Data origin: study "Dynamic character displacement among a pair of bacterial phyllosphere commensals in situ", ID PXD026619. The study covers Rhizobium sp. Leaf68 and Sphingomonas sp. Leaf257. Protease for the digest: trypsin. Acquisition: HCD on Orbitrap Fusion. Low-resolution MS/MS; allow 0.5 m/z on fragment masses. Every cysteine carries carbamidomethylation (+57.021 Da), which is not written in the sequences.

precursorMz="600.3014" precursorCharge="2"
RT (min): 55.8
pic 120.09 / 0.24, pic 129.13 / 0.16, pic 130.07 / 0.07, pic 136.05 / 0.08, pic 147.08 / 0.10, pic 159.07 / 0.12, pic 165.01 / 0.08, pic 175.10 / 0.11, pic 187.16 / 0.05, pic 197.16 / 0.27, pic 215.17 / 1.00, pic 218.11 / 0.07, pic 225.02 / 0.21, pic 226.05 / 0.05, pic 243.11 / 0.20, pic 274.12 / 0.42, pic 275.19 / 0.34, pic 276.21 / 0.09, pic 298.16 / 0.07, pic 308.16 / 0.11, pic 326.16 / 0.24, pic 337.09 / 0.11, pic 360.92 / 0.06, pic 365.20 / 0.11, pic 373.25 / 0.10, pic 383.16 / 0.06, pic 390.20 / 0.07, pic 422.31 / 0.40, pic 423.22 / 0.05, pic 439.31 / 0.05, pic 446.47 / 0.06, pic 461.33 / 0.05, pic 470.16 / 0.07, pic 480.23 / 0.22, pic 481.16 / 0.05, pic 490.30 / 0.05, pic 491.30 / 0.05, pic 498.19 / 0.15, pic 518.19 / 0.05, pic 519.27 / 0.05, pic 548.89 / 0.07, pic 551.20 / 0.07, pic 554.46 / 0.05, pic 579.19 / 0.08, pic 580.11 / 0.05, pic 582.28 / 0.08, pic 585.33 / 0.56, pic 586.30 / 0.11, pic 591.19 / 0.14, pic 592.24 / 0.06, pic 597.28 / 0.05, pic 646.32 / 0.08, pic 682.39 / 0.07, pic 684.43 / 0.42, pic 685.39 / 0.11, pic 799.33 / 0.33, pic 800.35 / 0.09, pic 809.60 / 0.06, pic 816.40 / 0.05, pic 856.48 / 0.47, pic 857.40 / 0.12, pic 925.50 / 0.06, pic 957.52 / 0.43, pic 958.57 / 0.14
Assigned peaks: 215.17 -> a2, 585.33 -> y5, 856.48 -> y8, 957.52 -> y9, 684.43 -> y6, 422.31 -> y4, 799.33 -> y7, 326.16 -> b3-H2O, 120.09 -> immonium F, 225.02 -> b2-H2O, 243.11 -> b2, 129.13 -> y1-H2O, 498.19 -> b5-H2O, 958.57 -> y9 isotope, 591.19 -> precursor-H2O(2+), 857.40 -> y8 isotope, 685.39 -> y6 isotope, 586.30 -> y5 isotope, 147.08 -> y1, 373.25 -> a4, 800.35 -> y7 isotope, 136.05 -> immonium Y, 218.11 -> y2, 383.16 -> b4-H2O, 925.50 -> b8, 423.22 -> y4 isotope, 597.28 -> b6-H2O
Peptide: ELTGDVYFGAK (99%)
PTMs: none
Molecular formula: C55H82N12O18
Precursor error: +1.0 ppm
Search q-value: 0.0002
Protein match: 3-isopropylmalate dehydrogenase (leuB, A0ABU5LU87)
Protein positions: 130-140
Neutral mass: 1198.588 Da
Order not shown by the fragments: E1-L2